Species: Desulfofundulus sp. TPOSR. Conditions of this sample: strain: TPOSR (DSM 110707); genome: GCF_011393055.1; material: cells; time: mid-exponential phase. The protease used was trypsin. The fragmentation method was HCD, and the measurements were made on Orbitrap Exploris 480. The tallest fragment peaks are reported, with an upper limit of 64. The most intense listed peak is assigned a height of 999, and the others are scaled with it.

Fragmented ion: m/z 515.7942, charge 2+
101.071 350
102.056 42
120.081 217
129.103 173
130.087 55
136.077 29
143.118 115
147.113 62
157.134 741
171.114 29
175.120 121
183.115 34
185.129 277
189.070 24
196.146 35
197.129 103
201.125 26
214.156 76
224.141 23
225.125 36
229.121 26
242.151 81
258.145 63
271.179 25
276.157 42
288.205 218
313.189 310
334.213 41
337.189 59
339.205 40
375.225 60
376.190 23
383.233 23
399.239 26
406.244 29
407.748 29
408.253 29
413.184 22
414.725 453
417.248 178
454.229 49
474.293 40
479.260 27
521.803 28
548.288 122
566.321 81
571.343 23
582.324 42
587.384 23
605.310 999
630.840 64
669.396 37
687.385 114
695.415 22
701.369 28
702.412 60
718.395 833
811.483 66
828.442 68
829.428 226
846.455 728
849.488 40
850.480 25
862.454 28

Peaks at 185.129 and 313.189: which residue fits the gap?
The residue mass of glutamine (Q) is 128.059, which matches the gap of 128.060.

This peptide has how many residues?
The peptide is 9 residues long.

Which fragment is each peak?
175.120 (y1); 288.205 (y2); 417.248 (y3); 548.288 (y4); 605.310 (y5); 718.395 (y6); 846.455 (y7); 185.129 (b2); 313.189 (b3); 271.179 (y2-NH3); 399.239 (y3-H2O); 701.369 (y6-NH3); 828.442 (y7-H2O); 829.428 (y7-NH3); 414.725 (y7-H2O^2); 157.134 (a2); 143.118 (int(LG-CO)); 171.114 (int(LG)); 189.070 (int(GM)); 214.156 (int(IQ-CO)); 242.151 (int(IQ)); 101.071 (imm Q); 102.056 (imm E)

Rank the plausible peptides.
- AIQLGMELR: 0.99

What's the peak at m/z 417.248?
The ion y3 accounts for m/z 417.248: the last 3 residues (ELR), charge 1+.

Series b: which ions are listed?
b2 and b3.

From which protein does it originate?
CO-methylating acetyl-CoA synthase (SAMN02745219_00980, A0A1M6DN89, Desulfofundulus thermosubterraneus), residues 304 to 312; number of other genes with the same peptide: 1.